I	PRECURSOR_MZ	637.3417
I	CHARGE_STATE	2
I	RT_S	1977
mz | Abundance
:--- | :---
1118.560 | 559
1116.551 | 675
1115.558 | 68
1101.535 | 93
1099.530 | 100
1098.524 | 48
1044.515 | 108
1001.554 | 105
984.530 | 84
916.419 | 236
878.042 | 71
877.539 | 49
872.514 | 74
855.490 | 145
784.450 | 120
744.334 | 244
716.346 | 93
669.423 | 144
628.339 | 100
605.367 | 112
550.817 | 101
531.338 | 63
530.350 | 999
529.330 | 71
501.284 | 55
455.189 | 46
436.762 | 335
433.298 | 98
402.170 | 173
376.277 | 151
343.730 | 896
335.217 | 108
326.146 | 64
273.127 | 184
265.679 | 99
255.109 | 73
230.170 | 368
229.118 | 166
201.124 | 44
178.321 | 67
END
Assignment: (ac)-MVEADRPGK(tmt)
Est. probability: 99%
Next best: n/a
Chemical formula: C51[13C]4H93N14[15N]O17S; Monoisotopic mass: 1272.6699 Da; Bonds covered: 7 of 8; Neutral mass: 1272.669 Da; Stretches of unproven order: A4-D5
Assignments: {"int. VE-28": 201.124, "int. VE": 229.118, "intact tag": 230.170, "b2": 273.127, "y4-17^2": 335.217, "y4^2": 343.730, "y1": 376.277, "b3": 402.170, "y2": 433.298, "y6^2": 436.762, "y7^2": 501.284, "y3": 530.350, "y8^2": 550.817, "precursor-18^2": 628.339, "y4-17": 669.423, "b6": 744.334, "y5-17": 784.450, "y6-17": 855.490, "y6": 872.514, "y7-17": 984.530, "y7": 1001.554}

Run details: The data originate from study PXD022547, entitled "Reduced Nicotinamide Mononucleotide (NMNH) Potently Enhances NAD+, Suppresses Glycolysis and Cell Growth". Sample origin: Homo sapiens. Conditions of this sample: material: cultured cells. enzyme=trypsin. The spectra come from Orbitrap Fusion Lumos, and fragmentation was by HCD.